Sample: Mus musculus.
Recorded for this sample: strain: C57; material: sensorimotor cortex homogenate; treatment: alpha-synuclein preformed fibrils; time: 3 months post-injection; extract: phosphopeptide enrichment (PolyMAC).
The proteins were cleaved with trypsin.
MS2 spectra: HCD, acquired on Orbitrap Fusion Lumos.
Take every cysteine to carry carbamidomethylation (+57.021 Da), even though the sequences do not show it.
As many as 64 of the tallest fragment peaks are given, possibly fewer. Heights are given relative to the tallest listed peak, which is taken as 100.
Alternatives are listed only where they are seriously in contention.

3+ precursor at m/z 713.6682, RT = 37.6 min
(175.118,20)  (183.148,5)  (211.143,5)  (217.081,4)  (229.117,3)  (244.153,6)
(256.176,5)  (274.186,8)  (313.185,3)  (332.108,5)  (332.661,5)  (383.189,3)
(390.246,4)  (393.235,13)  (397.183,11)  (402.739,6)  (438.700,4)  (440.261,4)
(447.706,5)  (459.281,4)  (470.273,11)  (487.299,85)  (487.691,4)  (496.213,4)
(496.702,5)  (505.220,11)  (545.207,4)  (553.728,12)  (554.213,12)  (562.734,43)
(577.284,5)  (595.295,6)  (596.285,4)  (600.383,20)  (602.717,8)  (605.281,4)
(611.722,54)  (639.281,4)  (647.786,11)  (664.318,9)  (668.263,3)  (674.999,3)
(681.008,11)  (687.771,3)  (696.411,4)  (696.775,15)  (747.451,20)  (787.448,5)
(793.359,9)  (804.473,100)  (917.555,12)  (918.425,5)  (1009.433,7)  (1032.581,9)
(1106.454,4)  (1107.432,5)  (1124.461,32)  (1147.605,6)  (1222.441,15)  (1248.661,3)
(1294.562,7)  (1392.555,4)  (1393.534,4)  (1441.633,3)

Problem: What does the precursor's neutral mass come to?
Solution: 2137.983 Da, obtained as 3 × (m/z − 1.00728).

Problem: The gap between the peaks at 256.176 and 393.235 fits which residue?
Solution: Observed difference: 137.059. Matching residue: histidine (H). Residue mass: 137.059.

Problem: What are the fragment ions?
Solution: 804.473 is y7, 487.299 is y4, 611.722 is b10^2, 562.734 is b10-98^2, 1124.461 is b10-98, 600.383 is y5, 747.451 is y6, 175.118 is y1, 1222.441 is b10, 696.775 is b12^2, 393.235 is b3, 917.555 is y8, 554.213 is b9^2, 647.786 is b12-98^2, 505.220 is b9-98^2, 681.008 is p-98^3, 470.273 is y4-17, 397.183 is b7-98^2, 1032.581 is y9, 793.359 is b7-98, 664.318 is b6-98, 602.717 is b10-18^2, 1294.562 is b12-98, 1009.433 is b9-98, 244.153 is y4^2, 402.739 is y7^2, 1147.605 is y10, 595.295 is b5, 256.176 is b2, 211.143 is internal IP, 447.706 is b8-98^2, 332.661 is b6-98^2, 332.108 is internal TDD, 787.448 is y7-17, 183.148 is internal IP-28, 577.284 is b5-18, 487.691 is b8-18^2, 1392.555 is b12, 545.207 is b9-18^2, 217.081 is internal TD, 459.281 is y8^2, 390.246 is y3, 668.263 is b11^2, 229.117 is internal DI, 1441.633 is b13-98, 313.185 is internal PSK, 1248.661 is y11, 687.771 is b12-18^2

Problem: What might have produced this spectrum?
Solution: RVHSDS[Phospho]ETDDIGFIPSKR
Reliability: probable, 95%